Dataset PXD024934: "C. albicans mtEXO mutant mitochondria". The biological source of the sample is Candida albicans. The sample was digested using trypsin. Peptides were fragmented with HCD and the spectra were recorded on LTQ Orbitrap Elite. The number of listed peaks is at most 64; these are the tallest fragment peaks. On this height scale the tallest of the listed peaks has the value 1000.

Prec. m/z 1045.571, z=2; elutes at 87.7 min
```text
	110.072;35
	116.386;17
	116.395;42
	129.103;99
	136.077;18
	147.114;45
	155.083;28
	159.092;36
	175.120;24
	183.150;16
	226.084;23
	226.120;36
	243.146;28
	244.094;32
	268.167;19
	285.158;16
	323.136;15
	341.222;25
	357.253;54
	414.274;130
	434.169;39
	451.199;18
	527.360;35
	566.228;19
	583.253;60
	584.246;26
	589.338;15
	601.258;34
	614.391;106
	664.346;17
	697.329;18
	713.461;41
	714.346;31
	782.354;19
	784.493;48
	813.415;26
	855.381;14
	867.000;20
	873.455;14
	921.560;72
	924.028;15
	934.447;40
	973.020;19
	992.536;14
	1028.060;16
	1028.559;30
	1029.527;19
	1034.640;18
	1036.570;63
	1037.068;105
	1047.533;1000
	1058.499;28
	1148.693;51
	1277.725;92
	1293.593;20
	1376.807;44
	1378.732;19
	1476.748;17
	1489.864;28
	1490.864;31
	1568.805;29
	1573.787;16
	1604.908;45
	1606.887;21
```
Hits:
* ENNKDLVENIHAVSIGPLK, very high, 99%
Elemental formula: C91H152N26O30
Calculated monoisotopic mass: 2089.1168 Da
Bond coverage: 16 of 18
Protein: Probable electron transfer flavoprotein subunit beta (CAALFM_CR09510CA, A0A1D8PTZ6)
Matched peaks: 147.11 = y1; 357.25 = y3; 414.27 = y4; 527.36 = y5; 614.39 = y6; 713.46 = y7; 784.49 = y8; 921.56 = y9; 1034.64 = y10; 1148.69 = y11; 1277.73 = y12; 1376.81 = y13; 1489.86 = y14; 1604.91 = y15; 867.00 = y16²⁺; 924.03 = y17²⁺; 244.09 = b2; 601.26 = b5; 714.35 = b6; 813.42 = b7; 1476.75 = b13; 129.10 = y1-H2O; 226.08 = b2-H2O; 583.25 = b5-H2O; 697.33 = b6-NH3; 1036.57 = precursor-H2O²⁺; 1037.07 = precursor-NH3²⁺; 155.08 = int(GP); 243.15 = int(NK); 268.17 = int(IGP); 110.07 = H immonium; 1490.86 = y14 isotope